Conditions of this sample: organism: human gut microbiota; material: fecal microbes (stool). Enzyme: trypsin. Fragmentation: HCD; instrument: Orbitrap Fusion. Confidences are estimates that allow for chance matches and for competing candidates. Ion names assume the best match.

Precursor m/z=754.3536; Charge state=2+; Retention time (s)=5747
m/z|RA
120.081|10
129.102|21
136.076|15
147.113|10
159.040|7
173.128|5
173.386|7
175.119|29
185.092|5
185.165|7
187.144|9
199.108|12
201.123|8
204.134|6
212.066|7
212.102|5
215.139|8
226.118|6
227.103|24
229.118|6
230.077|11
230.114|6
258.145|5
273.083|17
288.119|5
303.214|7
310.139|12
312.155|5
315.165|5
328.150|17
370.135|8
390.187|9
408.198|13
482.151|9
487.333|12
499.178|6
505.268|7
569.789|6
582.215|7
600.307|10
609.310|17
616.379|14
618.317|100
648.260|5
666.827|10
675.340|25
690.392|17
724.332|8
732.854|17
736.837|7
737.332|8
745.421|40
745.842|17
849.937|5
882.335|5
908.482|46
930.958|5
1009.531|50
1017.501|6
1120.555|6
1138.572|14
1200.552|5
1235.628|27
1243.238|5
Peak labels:
ion	m/z
Imm-Y	136.076
b1	159.040
y1	175.119
int(PE-CO)	199.108
int(NP)	212.102
int(PE)	227.103
b2	273.083
y2	303.214
int(PET-H2O)	310.139
int(PET)	328.150
b3	370.135
b4-NH3	482.151
y4	487.333
b4	499.178
y8++	505.268
y9++	569.789
b5-H2O	582.215
y10-H2O++	609.310
y5	616.379
y10++	618.317
y11-NH3++	666.827
y11++	675.340
y6	745.421
prec-NH3++	745.842
y7	908.482
y8	1009.531
y9-H2O	1120.555
y9	1138.572
y10	1235.628
Peptide: [Carbamyl]-DNPETYEEALKR, probability 90%
Mods: carbamylation on the N-terminus | Molecular formula: C63H98N18O25 | Theoretical neutral mass: 1506.6951 Da | Precursor error: -1.6 ppm | Share of listed intensity explained: 67% | Cleavages seen: 10 of 11